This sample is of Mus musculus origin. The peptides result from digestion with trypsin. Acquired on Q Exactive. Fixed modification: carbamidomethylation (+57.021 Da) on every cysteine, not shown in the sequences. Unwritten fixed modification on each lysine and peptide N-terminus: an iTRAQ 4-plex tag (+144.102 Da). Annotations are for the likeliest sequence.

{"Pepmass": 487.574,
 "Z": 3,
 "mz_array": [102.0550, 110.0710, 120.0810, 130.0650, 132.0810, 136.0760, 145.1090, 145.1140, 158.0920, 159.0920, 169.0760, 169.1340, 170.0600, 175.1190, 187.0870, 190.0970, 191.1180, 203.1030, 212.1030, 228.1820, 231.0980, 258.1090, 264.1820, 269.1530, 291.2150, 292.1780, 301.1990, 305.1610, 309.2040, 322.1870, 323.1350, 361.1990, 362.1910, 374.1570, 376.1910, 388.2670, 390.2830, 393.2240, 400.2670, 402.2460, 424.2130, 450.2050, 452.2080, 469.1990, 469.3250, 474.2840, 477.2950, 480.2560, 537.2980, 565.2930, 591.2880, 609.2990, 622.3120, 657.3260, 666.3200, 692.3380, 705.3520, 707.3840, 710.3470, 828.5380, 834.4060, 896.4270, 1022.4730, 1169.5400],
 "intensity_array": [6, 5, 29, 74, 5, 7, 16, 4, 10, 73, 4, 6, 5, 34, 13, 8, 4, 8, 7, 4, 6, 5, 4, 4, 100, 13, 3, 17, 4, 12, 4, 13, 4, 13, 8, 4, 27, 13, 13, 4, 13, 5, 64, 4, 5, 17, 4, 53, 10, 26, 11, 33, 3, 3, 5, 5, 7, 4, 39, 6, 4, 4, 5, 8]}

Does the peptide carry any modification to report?
No reportable modification.

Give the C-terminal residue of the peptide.
R, that is, arginine.

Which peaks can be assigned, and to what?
{"175.1190": "y1", "322.1870": "y2", "393.2240": "y3", "480.2560": "y4", "609.2990": "y5", "710.3470": "y6", "896.4270": "y7", "1169.5400": "y9", "292.1780": "b1", "452.2080": "b2", "565.2930": "b3", "158.0920": "y1-17", "305.1610": "y2-17", "591.2880": "y5-18", "692.3380": "y6-18", "834.4060": "b5-18", "264.1820": "a1", "424.2130": "a2", "537.2980": "a3", "203.1030": "int(TE-28)", "231.0980": "int(TE)", "102.0550": "immonium E", "120.0810": "immonium F", "159.0920": "immonium W", "145.1090": "intact tag"}

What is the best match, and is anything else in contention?
FCIWTESAFR
Match probability: 0.99

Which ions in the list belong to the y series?
y1, y2, y3, y4, y5, y6, y7 and y9.

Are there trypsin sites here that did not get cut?
None present.

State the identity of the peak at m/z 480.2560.
At m/z 480.2560 the ion is y4, which denotes the last 4 residues (SAFR), charge 1+.

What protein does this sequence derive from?
Large ribosomal subunit protein uL4 (Rpl4, Q9D8E6), residues 249 to 258.